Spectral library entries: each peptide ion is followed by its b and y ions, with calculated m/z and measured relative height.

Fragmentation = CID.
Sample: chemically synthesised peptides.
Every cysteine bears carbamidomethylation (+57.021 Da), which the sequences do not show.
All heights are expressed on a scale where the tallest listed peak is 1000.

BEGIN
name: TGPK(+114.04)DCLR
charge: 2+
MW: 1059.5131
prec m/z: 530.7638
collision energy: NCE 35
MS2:
Masse 175.119 Int. 20 [y1]
Masse 288.203 Int. 10 [y2]
Masse 448.234 Int. 90 [y3]
Masse 451.729 Int. 1000 [y6(2+)]
Masse 480.240 Int. 120 [y7(2+)]
Masse 498.267 Int. 50 [b4]
Masse 563.261 Int. 100 [y4]
Masse 613.294 Int. 50 [b5]
Masse 805.398 Int. 20 [y5]
Masse 886.409 Int. 20 [b7]
Masse 902.451 Int. 20 [y6]
END

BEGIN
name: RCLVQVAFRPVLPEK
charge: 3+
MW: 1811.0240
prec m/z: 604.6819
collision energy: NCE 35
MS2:
Masse 276.155 Int. 10 [y2]
Masse 329.179 Int. 10 [b5(2+)]
Masse 373.208 Int. 140 [y3]
Masse 430.223 Int. 10 [b3]
Masse 486.292 Int. 20 [y4]
Masse 487.766 Int. 10 [b8(2+)]
Masse 528.814 Int. 20 [y9(2+)]
Masse 529.292 Int. 40 [b4]
Masse 565.816 Int. 60 [b9(2+)]
Masse 578.348 Int. 30 [y10(2+)]
Masse 585.361 Int. 40 [y5]
Masse 657.350 Int. 50 [b5]
Masse 663.877 Int. 120 [b11(2+)]
Masse 682.413 Int. 30 [y6]
Masse 720.419 Int. 1000 [b12(2+)]
Masse 748.453 Int. 20 [y13(2+)]
Masse 756.419 Int. 20 [b6]
Masse 768.945 Int. 20 [b13(2+)]
Masse 827.456 Int. 20 [b7]
Masse 828.469 Int. 30 [y14(2+)]
Masse 833.466 Int. 840 [b14(2+)]
Masse 985.583 Int. 20 [y8]
Masse 1056.620 Int. 10 [y9]
END

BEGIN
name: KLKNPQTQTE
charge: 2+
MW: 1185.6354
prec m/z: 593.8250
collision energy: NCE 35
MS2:
Masse 242.186 Int. 140 [b2]
Masse 249.108 Int. 246 [y2]
Masse 370.281 Int. 263 [b3]
Masse 377.167 Int. 70 [y3]
Masse 405.745 Int. 53 [b7(2+)]
Masse 469.775 Int. 281 [b8(2+)]
Masse 473.235 Int. 18 [y8(2+)]
Masse 478.214 Int. 158 [y4]
Masse 484.324 Int. 246 [b4]
Masse 520.298 Int. 509 [b9(2+)]
Masse 529.777 Int. 228 [y9(2+)]
Masse 581.377 Int. 88 [b5]
Masse 606.273 Int. 18 [y5]
Masse 703.326 Int. 1000 [y6]
Masse 709.436 Int. 351 [b6]
Masse 810.483 Int. 386 [b7]
Masse 817.369 Int. 456 [y7]
Masse 938.542 Int. 614 [b8]
Masse 945.464 Int. 386 [y8]
Masse 1039.589 Int. 18 [b9]
Masse 1058.548 Int. 316 [y9]
END

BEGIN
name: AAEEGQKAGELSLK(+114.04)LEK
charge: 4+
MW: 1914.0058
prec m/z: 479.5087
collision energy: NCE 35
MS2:
Masse 143.081 Int. 30 [b2]
Masse 147.113 Int. 20 [y1]
Masse 272.124 Int. 10 [b3]
Masse 276.155 Int. 40 [y2]
Masse 316.192 Int. 20 [y4(2+)]
Masse 372.734 Int. 50 [y5(2+)]
Masse 389.239 Int. 80 [y3]
Masse 401.167 Int. 20 [b4]
Masse 416.250 Int. 60 [y6(2+)]
Masse 443.929 Int. 20 [y11(3+)]
Masse 458.188 Int. 10 [b5]
Masse 486.225 Int. 30 [b10(2+)]
Masse 505.623 Int. 70 [y13(3+)]
Masse 509.598 Int. 30 [b14(3+)]
Masse 537.314 Int. 20 [y8(2+)]
Masse 542.767 Int. 110 [b11(2+)]
Masse 547.293 Int. 30 [b15(3+)]
Masse 548.637 Int. 60 [y14(3+)]
Masse 565.824 Int. 40 [y9(2+)]
Masse 586.247 Int. 1000 [b6]
Masse 590.307 Int. 20 [b16(3+)]
Masse 591.651 Int. 960 [y15(3+)]
Masse 601.343 Int. 110 [y10(2+)]
Masse 615.330 Int. 430 [y16(3+)]
Masse 631.377 Int. 100 [y4]
Masse 665.390 Int. 10 [y11(2+)]
Masse 744.461 Int. 40 [y5]
Masse 757.930 Int. 30 [y13(2+)]
Masse 763.894 Int. 10 [b14(2+)]
Masse 822.452 Int. 20 [y14(2+)]
Masse 831.493 Int. 40 [y6]
Masse 971.443 Int. 10 [b10]
END

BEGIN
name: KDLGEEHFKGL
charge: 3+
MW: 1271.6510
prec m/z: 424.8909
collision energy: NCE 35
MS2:
Masse 132.102 Int. 54 [y1]
Masse 189.123 Int. 54 [y2]
Masse 244.129 Int. 36 [b2]
Masse 272.142 Int. 54 [b5(2+)]
Masse 301.176 Int. 214 [y5(2+)]
Masse 317.218 Int. 71 [y3]
Masse 336.664 Int. 36 [b6(2+)]
Masse 357.213 Int. 179 [b3]
Masse 365.698 Int. 428 [y6(2+)]
Masse 405.193 Int. 107 [b7(2+)]
Masse 414.235 Int. 232 [b4]
Masse 458.730 Int. 196 [y8(2+)]
Masse 464.287 Int. 232 [y4]
Masse 478.727 Int. 71 [b8(2+)]
Masse 515.272 Int. 696 [y9(2+)]
Masse 542.775 Int. 54 [b9(2+)]
Masse 543.277 Int. 250 [b5]
Masse 571.285 Int. 357 [b10(2+)]
Masse 572.785 Int. 1000 [y10(2+)]
Masse 601.346 Int. 89 [y5]
Masse 672.320 Int. 54 [b6]
Masse 730.388 Int. 36 [y6]
Masse 916.452 Int. 54 [y8]
Masse 956.447 Int. 36 [b8]
END

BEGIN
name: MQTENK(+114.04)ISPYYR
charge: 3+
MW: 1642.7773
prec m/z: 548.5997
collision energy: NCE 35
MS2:
Masse 260.106 Int. 140 [b2]
Masse 299.653 Int. 220 [y4(2+)]
Masse 338.182 Int. 30 [y2]
Masse 343.169 Int. 220 [y5(2+)]
Masse 361.154 Int. 30 [b3]
Masse 399.711 Int. 30 [y6(2+)]
Masse 423.692 Int. 80 [b6(2+)]
Masse 480.234 Int. 200 [b7(2+)]
Masse 490.197 Int. 70 [b4]
Masse 501.246 Int. 140 [y3]
Masse 520.780 Int. 70 [y7(2+)]
Masse 523.750 Int. 320 [b8(2+)]
Masse 572.277 Int. 10 [b9(2+)]
Masse 577.801 Int. 70 [y8(2+)]
Masse 598.298 Int. 740 [y4]
Masse 604.240 Int. 80 [b5]
Masse 642.323 Int. 40 [y9(2+)]
Masse 653.808 Int. 10 [b10(2+)]
Masse 685.330 Int. 1000 [y5]
Masse 692.846 Int. 410 [y10(2+)]
Masse 756.876 Int. 60 [y11(2+)]
Masse 798.414 Int. 130 [y6]
Masse 846.377 Int. 40 [b6]
Masse 959.461 Int. 60 [b7]
Masse 1046.494 Int. 40 [b8]
END

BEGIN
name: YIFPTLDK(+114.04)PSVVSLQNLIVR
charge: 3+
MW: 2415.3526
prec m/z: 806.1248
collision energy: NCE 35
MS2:
Masse 274.187 Int. 70 [y2]
Masse 277.155 Int. 170 [b2]
Masse 371.732 Int. 30 [y6(2+)]
Masse 387.271 Int. 110 [y3]
Masse 424.223 Int. 190 [b3]
Masse 428.274 Int. 40 [y7(2+)]
Masse 471.790 Int. 40 [y8(2+)]
Masse 500.355 Int. 70 [y4]
Masse 521.276 Int. 60 [b4]
Masse 546.790 Int. 10 [b8(2+)]
Masse 570.859 Int. 10 [y10(2+)]
Masse 595.316 Int. 20 [b9(2+)]
Masse 614.398 Int. 250 [y5]
Masse 622.324 Int. 40 [b5]
Masse 662.901 Int. 140 [y12(2+)]
Masse 688.366 Int. 70 [b11(2+)]
Masse 735.408 Int. 140 [b6]
Masse 737.901 Int. 170 [b12(2+)]
Masse 742.457 Int. 480 [y6]
Masse 781.417 Int. 100 [b13(2+)]
Masse 783.970 Int. 160 [y13(2+)]
Masse 837.959 Int. 140 [b14(2+)]
Masse 841.483 Int. 200 [y14(2+)]
Masse 850.435 Int. 90 [b7]
Masse 855.541 Int. 150 [y7]
Masse 898.025 Int. 60 [y15(2+)]
Masse 901.988 Int. 120 [b15(2+)]
Masse 942.573 Int. 390 [y8]
Masse 948.549 Int. 40 [y16(2+)]
Masse 959.009 Int. 40 [b16(2+)]
Masse 997.076 Int. 840 [y17(2+)]
Masse 1015.552 Int. 140 [b17(2+)]
Masse 1041.641 Int. 160 [y9]
Masse 1070.610 Int. 1000 [y18(2+)]
Masse 1072.094 Int. 410 [b18(2+)]
Masse 1092.572 Int. 70 [b8]
Masse 1121.628 Int. 170 [b19(2+)]
Masse 1127.152 Int. 20 [y19(2+)]
Masse 1140.710 Int. 20 [y10]
Masse 1324.795 Int. 20 [y12]
Masse 1375.726 Int. 20 [b11]
Masse 1474.794 Int. 30 [b12]
END